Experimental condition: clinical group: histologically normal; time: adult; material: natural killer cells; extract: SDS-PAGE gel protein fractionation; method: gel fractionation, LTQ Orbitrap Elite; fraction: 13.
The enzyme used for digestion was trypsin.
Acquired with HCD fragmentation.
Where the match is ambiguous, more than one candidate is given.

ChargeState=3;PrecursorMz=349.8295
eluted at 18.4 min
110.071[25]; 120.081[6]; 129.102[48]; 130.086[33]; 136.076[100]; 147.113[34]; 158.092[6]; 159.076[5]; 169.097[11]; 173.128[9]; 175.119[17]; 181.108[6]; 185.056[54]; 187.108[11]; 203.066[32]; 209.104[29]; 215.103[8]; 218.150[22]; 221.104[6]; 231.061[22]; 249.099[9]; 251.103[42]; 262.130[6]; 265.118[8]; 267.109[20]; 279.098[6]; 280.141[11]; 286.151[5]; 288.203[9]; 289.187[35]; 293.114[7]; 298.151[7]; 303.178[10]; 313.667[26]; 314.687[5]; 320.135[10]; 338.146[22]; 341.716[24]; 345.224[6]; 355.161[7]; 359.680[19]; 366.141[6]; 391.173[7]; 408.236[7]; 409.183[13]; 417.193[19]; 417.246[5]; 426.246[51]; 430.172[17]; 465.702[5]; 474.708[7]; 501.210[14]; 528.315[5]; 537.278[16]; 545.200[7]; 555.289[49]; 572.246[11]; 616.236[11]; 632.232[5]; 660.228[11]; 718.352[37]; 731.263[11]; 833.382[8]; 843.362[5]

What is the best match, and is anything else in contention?
VDDYEHAAK (99%)

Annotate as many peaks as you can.
147.11 y1
218.15 y2
289.19 y3
426.25 y4
555.29 y5
718.35 y6
359.68 y6^2
833.38 y7
417.19 y7^2
474.71 y8^2
215.10 b2
129.10 y1-18
130.09 y1-17
408.24 y4-18
537.28 y5-18
465.70 y8-18^2
187.11 a2
181.11 internal HA-28
203.07 internal DD-28
209.10 internal HA
231.06 internal DD
249.10 internal EH-18
251.10 internal DY-28
265.12 internal YE-28
267.11 internal EH
279.10 internal DY
280.14 internal HAA
293.11 internal YE
320.14 internal EHA-18
338.15 internal EHA
409.18 internal EHAA
430.17 internal YEH
501.21 internal YEHA
545.20 internal DYEH
110.07 immonium H
136.08 immonium Y

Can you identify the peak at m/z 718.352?
m/z 718.352 corresponds to y6, i.e. the last 6 residues (YEHAAK), charge 1+.

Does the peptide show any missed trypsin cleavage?
It has none.